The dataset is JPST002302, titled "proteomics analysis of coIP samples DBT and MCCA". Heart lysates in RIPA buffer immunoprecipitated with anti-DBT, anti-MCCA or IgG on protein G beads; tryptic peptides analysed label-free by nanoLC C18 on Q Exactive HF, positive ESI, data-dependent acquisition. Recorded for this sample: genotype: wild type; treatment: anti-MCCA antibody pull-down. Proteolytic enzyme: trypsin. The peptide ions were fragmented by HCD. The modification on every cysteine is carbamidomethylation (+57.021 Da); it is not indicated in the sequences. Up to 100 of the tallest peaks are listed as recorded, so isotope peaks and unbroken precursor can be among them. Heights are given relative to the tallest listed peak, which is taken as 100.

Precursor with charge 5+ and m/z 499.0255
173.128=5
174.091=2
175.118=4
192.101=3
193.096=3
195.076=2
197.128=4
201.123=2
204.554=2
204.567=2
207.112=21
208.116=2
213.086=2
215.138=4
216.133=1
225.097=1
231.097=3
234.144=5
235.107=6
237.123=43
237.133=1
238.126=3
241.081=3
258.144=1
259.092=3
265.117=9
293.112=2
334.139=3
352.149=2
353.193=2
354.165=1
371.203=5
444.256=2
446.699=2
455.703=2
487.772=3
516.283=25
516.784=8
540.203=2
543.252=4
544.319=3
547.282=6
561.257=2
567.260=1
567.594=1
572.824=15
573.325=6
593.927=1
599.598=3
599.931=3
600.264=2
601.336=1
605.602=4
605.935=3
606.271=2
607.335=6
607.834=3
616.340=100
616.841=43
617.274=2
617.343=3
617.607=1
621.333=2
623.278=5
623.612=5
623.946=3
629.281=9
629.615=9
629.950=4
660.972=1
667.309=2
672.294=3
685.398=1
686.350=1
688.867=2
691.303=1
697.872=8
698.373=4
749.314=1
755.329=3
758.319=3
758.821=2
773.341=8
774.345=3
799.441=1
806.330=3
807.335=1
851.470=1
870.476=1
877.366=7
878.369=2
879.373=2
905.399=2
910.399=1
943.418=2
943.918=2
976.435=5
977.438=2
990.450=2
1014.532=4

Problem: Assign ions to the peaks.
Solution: a2 207.112, a2 M+1 208.116, y2-H2O 216.133, y2 234.144, b2 235.107, y3-H2O 353.193, y3 371.203, y8-H2O++ 446.699, y8++ 455.703, y5 543.252, y14+++ 567.260, y14+++ M+1 567.594, y15+++ 605.602, y15+++ M+1 605.935, y15+++ M+2 606.271, y16+++ 629.281, y16+++ M+1 629.615, y16+++ M+2 629.950, y6 672.294, y7-H2O 755.329, y7 773.341, y7 M+1 774.345, y8 910.399, y16++ 943.418, y16++ M+1 943.918

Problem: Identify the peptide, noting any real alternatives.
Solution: AYEEIADEERFEVHTEGDHSK
Assignment confidence: secure
Competing matches: none

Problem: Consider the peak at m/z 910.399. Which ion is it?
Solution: m/z 910.399 is assigned as y8, that is, the last 8 residues (HTEGDHSK), charge 1+.

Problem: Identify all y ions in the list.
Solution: y2, y3, y5, y6, y7, y8, y14, y15 and y16.

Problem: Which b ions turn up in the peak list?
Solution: b2.

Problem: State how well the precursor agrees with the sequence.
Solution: We calculate m/z 499.0260, so the error is -1.0 ppm.